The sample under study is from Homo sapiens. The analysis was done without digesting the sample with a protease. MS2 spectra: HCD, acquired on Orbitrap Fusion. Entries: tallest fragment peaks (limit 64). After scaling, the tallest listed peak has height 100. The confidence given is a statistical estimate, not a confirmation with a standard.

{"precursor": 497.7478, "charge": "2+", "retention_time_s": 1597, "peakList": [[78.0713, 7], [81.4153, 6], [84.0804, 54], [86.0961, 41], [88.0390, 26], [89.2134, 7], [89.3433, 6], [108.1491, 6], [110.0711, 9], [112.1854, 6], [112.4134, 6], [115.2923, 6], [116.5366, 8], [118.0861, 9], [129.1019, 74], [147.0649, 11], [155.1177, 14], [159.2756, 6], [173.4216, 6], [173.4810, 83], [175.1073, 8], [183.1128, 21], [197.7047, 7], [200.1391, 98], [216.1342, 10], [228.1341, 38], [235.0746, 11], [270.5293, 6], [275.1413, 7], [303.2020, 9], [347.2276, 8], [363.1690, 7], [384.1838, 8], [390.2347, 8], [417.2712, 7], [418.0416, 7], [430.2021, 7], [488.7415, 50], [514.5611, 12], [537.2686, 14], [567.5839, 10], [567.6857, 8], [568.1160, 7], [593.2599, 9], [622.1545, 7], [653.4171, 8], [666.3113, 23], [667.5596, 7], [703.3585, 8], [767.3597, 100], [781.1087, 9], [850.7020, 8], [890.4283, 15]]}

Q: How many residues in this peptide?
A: The peptide has 9 residues.

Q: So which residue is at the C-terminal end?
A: Valine, V.

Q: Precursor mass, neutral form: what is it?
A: M = (m/z − 1.00728) × 2 = 993.481 Da.

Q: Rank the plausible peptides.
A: NLTEM(+15.99)SKGV - 0.99

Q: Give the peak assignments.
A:
- imm(K-NH3), 84.08
- imm(L/I), 86.10
- y(1), 118.09
- y(2), 175.11
- a(2), 200.14
- internal SK, 216.13
- b(2), 228.13
- internal M(+15.99)S, 235.07
- y(3), 303.20
- internal M(+15.99)SK, 363.17
- y(7)++, 384.18
- y(4), 390.23
- b(8)-H2O++, 430.20
- parent-H2O++, 488.74
- y(5), 537.27
- y(6), 666.31
- y(7)-CH4SO, 703.36
- y(7), 767.36

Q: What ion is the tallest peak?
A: mz=767.3597; ion=y(7); description=the last 7 residues (TEMSKGV), charge 1+

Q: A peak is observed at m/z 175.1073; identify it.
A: The peak at m/z 175.1073 is assigned to y(2), which represents the last 2 residues (GV), charge 1+.

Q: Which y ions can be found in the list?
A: y1, y2, y3, y4, y5, y6 and y7.

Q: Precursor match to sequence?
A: Since the calculated m/z is 497.7473, the error works out to +1.0 ppm.